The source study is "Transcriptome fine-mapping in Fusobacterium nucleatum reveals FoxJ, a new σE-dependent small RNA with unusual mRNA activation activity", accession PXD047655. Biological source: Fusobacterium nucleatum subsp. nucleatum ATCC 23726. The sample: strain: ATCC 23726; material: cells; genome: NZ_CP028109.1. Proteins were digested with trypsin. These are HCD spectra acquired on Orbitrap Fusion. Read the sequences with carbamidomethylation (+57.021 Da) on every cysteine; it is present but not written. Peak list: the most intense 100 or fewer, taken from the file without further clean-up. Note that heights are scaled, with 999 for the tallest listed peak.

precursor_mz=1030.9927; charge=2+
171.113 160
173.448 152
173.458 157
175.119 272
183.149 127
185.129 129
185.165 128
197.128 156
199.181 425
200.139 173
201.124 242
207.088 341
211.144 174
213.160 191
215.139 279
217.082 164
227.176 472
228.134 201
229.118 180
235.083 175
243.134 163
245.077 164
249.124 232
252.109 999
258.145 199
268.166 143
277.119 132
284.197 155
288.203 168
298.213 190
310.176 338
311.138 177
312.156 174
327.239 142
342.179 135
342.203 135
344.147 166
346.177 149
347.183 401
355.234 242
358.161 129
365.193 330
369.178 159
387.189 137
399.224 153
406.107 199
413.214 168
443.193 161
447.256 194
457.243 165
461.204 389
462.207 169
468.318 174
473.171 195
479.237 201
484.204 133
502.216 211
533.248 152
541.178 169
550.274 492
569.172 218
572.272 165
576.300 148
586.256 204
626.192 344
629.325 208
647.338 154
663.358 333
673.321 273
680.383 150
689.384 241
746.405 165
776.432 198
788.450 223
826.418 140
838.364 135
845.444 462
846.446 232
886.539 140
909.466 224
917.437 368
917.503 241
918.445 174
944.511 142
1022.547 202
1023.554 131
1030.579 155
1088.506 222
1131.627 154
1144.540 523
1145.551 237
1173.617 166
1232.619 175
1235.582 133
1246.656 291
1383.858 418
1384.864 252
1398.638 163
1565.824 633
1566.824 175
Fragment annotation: [(235.083, "b2-NH3"), (252.109, "b2"), (310.176, "y2"), (342.179, "internal NIN"), (346.177, "internal PFT"), (347.183, "b3-H2O"), (365.193, "b3"), (413.214, "internal NINA"), (457.243, "y3"), (461.204, "internal PFTD"), (462.207, "internal PFTD M+1"), (479.237, "b4"), (533.248, "b5-NH3"), (550.274, "b5"), (572.272, "y4"), (663.358, "b6"), (673.321, "y5"), (826.418, "b7"), (917.437, "y7"), (918.445, "y7 M+1"), (1088.506, "y9"), (1235.582, "y10"), (1398.638, "y11")]
Call: HNINAIYFGNPFTDFYK
Est. probability: 90%
Error: -4.1 ppm
Backbone bonds with an ion: 12 of 16
Organism: Fusobacterium nucleatum